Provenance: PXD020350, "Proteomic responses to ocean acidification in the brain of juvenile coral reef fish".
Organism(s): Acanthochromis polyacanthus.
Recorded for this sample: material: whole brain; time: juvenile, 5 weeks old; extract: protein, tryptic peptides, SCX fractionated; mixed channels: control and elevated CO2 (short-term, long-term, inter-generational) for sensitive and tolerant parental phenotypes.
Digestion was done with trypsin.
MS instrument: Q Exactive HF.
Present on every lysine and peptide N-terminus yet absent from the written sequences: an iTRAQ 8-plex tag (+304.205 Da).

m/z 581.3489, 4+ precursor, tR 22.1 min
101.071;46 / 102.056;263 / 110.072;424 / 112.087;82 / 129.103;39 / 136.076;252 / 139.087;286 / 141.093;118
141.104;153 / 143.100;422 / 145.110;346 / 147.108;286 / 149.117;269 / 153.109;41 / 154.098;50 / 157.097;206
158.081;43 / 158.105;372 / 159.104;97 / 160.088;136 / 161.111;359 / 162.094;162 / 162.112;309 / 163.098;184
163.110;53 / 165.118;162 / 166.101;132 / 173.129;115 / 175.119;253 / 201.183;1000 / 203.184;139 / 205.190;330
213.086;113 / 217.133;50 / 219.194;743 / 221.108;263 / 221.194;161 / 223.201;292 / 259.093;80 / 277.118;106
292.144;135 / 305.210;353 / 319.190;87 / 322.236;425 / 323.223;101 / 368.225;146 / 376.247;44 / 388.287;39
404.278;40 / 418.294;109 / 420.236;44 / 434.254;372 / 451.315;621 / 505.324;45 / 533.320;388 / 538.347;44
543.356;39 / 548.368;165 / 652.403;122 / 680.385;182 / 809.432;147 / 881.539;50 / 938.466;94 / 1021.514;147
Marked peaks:
451.32 → y(1)
543.36 → y(4) 2+
505.32 → y(8) 3+
434.25 → b(1)
533.32 → b(2)
680.39 → b(3)
809.43 → b(4)
938.47 → b(5)
1021.51 → b(6)-H2O
652.40 → a(3)
102.06 → immonium E
305.21 → cleaved tag
ID: EVFEETVVTTKK (almost certain, 99%)
Modifications: only the fixed ones
Elemental formula: C84[13C]21H176N23[15N]3O31
Error: +2.3 ppm
Intensity explained: 22%
Cleavages seen: 7 of 11
Protein match: Internexin neuronal intermediate filament protein, alpha b (A0A3Q1F529)
Position in protein: 457-468
Protein's organism: Acanthochromis polyacanthus